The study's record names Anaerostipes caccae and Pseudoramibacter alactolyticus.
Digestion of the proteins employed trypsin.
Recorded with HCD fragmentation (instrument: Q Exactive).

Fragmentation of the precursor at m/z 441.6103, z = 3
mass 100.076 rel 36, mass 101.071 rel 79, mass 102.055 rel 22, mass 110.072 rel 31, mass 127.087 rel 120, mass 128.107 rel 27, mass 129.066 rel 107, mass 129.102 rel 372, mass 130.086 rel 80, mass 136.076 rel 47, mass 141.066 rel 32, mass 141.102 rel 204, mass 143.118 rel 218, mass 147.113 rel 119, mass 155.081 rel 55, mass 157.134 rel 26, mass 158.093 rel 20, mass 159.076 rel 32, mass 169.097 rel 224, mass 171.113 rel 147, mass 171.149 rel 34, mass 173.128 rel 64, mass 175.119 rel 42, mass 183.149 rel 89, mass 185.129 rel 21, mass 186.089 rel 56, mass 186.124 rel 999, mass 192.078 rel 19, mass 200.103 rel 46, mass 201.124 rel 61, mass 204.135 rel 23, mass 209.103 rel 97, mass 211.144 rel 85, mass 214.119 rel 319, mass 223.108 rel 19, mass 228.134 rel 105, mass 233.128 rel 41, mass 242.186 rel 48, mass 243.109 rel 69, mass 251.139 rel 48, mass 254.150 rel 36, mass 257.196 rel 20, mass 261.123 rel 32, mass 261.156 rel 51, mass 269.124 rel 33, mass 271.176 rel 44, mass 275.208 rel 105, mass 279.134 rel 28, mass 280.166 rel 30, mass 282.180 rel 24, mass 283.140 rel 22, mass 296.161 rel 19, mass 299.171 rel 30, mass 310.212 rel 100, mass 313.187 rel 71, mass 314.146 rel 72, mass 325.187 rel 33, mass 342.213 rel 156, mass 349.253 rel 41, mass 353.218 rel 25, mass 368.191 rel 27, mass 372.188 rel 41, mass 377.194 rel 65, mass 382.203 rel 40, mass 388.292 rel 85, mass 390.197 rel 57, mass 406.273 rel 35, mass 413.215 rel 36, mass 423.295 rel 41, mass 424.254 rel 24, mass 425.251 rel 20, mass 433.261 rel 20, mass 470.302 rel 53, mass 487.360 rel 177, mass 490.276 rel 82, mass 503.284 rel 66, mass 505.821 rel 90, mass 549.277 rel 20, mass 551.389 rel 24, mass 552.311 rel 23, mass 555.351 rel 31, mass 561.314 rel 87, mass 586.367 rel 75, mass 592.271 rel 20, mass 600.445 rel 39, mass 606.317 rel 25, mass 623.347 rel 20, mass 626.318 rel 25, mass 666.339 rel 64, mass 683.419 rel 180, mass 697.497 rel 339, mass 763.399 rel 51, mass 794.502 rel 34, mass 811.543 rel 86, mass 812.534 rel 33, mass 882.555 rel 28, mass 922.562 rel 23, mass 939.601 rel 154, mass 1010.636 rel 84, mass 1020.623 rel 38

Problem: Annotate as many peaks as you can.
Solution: 186.124 = a2 | 129.102 = y1-H2O | 697.497 = y6 | 214.119 = b2 | 487.360 = y4 | 939.601 = y9 | 147.113 = y1 | 275.208 = y2 | 228.134 = int VAG | 310.212 = int PIV | 505.821 = y10²⁺ | 811.543 = y7 | 388.292 = y3 | 1010.636 = y10 | 130.086 = y1-NH3 | 314.146 = int AGAN | 313.187 = b3 | 243.109 = int GAN | 470.302 = y9²⁺ | 200.103 = int AGA | 423.295 = int PIVL | 349.253 = y6²⁺ | 600.445 = y5 | 406.273 = y7²⁺ | 325.187 = int NPI | 555.351 = y11²⁺ | 299.171 = int VAGA | 551.389 = int PIVLK | 424.254 = int NPIV | 283.140 = int ANP | 257.196 = y2-H2O | 296.161 = b3-NH3

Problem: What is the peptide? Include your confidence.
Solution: NVVAGANPIVLKK, probability 99%

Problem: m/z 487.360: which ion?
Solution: That peak, m/z 487.360, is y4: the last 4 residues (VLKK), charge 1+.